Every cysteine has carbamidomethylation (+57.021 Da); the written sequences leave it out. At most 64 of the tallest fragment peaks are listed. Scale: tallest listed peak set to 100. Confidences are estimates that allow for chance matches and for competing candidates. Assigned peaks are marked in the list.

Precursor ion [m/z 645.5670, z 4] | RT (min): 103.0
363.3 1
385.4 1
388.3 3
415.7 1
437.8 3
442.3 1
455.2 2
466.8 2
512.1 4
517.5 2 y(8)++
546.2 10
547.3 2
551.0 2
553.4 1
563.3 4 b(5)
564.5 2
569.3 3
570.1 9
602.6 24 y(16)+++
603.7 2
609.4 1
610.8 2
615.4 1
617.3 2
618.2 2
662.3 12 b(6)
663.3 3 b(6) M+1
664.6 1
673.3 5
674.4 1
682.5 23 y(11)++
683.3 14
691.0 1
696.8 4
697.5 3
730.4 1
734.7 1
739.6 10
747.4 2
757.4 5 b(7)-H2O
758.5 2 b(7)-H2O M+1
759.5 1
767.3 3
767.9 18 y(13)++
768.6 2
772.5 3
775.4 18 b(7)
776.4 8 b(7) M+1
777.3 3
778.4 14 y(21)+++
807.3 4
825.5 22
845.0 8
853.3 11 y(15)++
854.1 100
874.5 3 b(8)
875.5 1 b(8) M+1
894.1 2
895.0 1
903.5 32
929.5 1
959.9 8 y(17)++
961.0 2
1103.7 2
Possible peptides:
* CSDEAVLVGDGLSWGRFGPWSKR | very strong, 99%
Modified residues: only the fixed ones | Elemental formula: C114H171N33O34S | Error: +0.1 ppm | Protein's organism: Gallus gallus

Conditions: In terms of species, the sample is from Gallus gallus. Freeze-dried vitelline membranes solubilised in SDS/β-mercaptoethanol, pooled, short SDS-PAGE concentration, in-gel trypsin digestion, C18 desalting; nanoLC (50 cm C18, 120 min gradient) on LTQ Orbitrap Velos Pro; XIC label-free quantification. Experimental condition: strain: Lohmann Tradition laying hens; material: egg vitelline membrane; time: 0 days (freshly laid); treatment: none (freshly laid). For digestion, trypsin was used. Instrument = LTQ Orbitrap Velos. Fragment tolerance: 0.5 m/z.